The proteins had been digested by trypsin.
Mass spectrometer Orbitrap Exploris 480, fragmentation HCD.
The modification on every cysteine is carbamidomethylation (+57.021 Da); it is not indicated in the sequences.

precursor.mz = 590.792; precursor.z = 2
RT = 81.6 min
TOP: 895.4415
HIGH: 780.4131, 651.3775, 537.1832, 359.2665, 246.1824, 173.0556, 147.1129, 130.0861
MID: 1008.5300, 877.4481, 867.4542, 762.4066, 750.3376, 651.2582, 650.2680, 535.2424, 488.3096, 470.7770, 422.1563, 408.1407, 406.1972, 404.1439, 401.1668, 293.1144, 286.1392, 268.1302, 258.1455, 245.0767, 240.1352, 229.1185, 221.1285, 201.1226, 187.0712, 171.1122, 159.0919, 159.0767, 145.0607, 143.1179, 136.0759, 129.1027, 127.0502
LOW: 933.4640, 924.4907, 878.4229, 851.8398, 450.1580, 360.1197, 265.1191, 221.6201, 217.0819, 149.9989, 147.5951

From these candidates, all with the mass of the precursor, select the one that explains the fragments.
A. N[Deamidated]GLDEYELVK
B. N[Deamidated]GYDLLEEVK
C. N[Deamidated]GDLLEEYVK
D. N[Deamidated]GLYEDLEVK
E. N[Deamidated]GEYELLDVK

A, sequence N[Deamidated]GLDEYELVK. b and y ion matches: 11 for A, 4 for B, 6 for C, 7 for D and 4 for E.

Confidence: near certain
Assignments: y1-H2O 129.10, y1-NH3 130.09, imm(Y) 136.08, internal GL-CO 143.12, a2 145.06, y1 147.11, internal GL 171.11, b2 173.06, internal LD-CO 201.12, internal DE-CO 217.08, internal LD 229.12, internal DE 245.08, y2 246.18, a3 258.15, internal EY-CO 265.12, b3-H2O 268.13, b3 286.14, internal EY 293.11, y3 359.27, b4 401.17, internal EYE-H2O 404.14, internal YEL 406.20, internal DEY 408.14, internal EYE 422.16, y4 488.31, internal EYEL 535.24, internal DEYE 537.18, y5 651.38, y6-H2O 762.41, y6 780.41, y7-NH3 878.42, y7 895.44, y8 1008.53